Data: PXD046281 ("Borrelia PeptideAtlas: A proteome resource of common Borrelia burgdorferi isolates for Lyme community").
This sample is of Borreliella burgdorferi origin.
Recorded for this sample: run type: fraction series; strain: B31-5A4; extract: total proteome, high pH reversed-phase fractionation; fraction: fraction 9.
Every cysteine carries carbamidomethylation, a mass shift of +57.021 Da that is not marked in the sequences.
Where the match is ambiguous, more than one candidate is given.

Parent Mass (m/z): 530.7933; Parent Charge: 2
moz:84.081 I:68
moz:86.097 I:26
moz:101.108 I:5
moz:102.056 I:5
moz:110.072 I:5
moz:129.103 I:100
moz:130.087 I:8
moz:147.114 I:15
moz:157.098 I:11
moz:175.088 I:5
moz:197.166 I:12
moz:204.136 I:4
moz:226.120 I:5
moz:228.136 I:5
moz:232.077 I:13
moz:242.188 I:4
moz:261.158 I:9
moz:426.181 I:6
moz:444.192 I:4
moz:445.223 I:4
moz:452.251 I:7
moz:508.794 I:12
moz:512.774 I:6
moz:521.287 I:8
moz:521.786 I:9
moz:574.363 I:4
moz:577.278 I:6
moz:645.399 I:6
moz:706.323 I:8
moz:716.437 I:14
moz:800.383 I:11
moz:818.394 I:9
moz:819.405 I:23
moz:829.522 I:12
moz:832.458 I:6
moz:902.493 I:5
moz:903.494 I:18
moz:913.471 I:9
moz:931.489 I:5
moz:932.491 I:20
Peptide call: KLLENW[Oxidation]NK (confidence 0.99)
Mods: oxidation on W6; Theoretical neutral mass: 1059.5713 Da; Bonds covered: 6 of 7; Residues the ladder does not order: N5-W6
Fragment ions: 129.103 y1-H2O | 84.081 imm(K-NH3) | 86.097 imm(L/I) | 819.405 y6 | 932.491 y7 | 147.114 y1 | 261.158 y2 | 130.087 y1-NH3 | 706.323 y5 | 577.278 y4 | 101.108 a1 | 102.056 imm(E) | 445.223 y3-H2O | 242.188 b2